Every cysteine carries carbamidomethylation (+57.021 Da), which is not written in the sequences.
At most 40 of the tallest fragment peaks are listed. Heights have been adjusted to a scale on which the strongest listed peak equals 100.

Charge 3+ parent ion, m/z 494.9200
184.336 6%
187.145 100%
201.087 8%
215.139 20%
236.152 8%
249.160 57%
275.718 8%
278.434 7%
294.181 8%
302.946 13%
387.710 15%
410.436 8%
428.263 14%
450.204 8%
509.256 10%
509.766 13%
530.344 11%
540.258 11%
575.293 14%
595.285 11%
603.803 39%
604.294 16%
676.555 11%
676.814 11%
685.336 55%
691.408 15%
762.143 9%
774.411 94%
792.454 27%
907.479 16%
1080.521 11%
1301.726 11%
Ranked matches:
1) IYGNQDTSSQ(+0.98)LKK (prob. 99%)
Theoretical neutral mass: 1481.7362 Da
Backbone bonds with an ion: 6 of 12
From protein: Inter-alpha-trypsin inhibitor heavy chain H2 (ITIH2, P19823)
Position in protein: 476-488
Residues whose order the peaks leave open: N4-Q5, S8-K13
What each peak is: a2 at 249.16, y5-NH3 2+ at 294.18, y9-NH3 2+ at 509.77, y10 2+ at 575.29, y11-NH3 2+ at 595.29, y11 2+ at 603.80, y12-NH3 2+ at 676.81, y12 2+ at 685.34, y6 at 691.41, y7 at 792.45, y8 at 907.48

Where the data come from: The sample comes from Homo sapiens. Microvesicles isolated from pooled cerebrospinal fluid; proteins separated by SDS-PAGE, gel lanes cut into bands and digested; LC-MS/MS on Q Exactive instruments. Conditions of this sample: material: cerebrospinal fluid microvesicles. The digest was prepared with trypsin. Fragmentation technique: HCD.